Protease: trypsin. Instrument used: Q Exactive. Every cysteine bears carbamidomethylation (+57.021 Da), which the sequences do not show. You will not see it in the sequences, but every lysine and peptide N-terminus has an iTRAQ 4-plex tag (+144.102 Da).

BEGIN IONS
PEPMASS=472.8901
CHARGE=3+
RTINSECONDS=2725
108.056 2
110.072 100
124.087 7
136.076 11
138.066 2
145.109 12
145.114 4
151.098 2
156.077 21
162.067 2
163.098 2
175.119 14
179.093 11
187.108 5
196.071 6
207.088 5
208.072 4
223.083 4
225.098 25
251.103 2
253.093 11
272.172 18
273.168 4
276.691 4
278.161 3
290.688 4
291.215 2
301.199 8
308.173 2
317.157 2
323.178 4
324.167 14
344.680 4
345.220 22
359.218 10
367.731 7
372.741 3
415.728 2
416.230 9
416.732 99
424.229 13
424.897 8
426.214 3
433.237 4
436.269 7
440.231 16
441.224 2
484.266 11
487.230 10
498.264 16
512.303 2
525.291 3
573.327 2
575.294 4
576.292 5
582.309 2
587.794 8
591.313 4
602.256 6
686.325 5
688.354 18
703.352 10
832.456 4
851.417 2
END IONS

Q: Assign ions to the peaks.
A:
m/z 110.07: imm(H)
m/z 416.73: b4 2+
m/z 225.10: y2-H3PO4
m/z 156.08: y1
m/z 688.35: internal KHDY
m/z 498.26: b5 2+
m/z 440.23: parent-H3PO4 3+
m/z 324.17: y3-H3PO4
m/z 145.11: intact tag
m/z 136.08: imm(Y)
m/z 253.09: internal HD
m/z 359.22: b3 2+
m/z 487.23: y4-H3PO4
m/z 602.26: y5-H3PO4
m/z 290.69: b2 2+
m/z 832.46: b4
m/z 525.29: internal KHD
m/z 308.17: b1
m/z 582.31: b7-H3PO4 2+
m/z 138.07: y1-H2O

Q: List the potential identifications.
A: YKHDYVS[Phospho]H (0.99)

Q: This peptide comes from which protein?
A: TP53-binding protein 1 (Tp53bp1, P70399), residues 1962 to 1969 (not unique: other genes encoding it, 1).